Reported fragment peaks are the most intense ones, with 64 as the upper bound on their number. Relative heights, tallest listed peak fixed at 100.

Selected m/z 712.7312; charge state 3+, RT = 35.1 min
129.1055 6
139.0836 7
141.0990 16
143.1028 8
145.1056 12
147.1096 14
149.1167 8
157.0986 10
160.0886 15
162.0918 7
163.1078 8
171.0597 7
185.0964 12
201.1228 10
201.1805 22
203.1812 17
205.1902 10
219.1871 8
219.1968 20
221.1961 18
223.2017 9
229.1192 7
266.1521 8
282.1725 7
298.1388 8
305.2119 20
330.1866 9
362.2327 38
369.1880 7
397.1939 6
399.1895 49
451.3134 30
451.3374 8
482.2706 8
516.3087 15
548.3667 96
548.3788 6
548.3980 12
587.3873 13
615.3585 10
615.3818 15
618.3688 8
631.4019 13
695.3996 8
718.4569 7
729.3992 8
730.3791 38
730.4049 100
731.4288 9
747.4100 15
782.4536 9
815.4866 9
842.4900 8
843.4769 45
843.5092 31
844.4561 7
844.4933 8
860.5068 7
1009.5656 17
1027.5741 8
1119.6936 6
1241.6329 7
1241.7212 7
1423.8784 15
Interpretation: (+304.21)-GPGVDLPSVDLSM(+15.99)PK(+304.21), confident
Elemental formula: C80[13C]14H158N22[15N]2O29S; Calculated monoisotopic mass: 2135.1758 Da; Mass error: -1.9 ppm; Explained intensity: 46%; From protein: AHNAK nucleoprotein (Ahnak, E9Q616); Order not shown by the fragments: P2-G3, P7-S8, V9-L11
What each peak is:
- 305.21: intact tag
- 362.23: b1
- 399.19: int. PSVD
- 451.31: y1
- 516.31: b3
- 548.37: y2
- 615.38: b4
- 695.40: y3
- 730.40: b5
- 782.45: y4
- 815.49: a6
- 843.48: b6
- 1009.57: b8-H2O
- 1027.57: b8

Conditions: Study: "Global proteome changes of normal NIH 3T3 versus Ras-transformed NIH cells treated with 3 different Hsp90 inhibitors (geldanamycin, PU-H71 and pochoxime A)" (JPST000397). The sample comes from Mus musculus. Digestion enzyme: trypsin. Acquisition was done on TripleTOF 5600.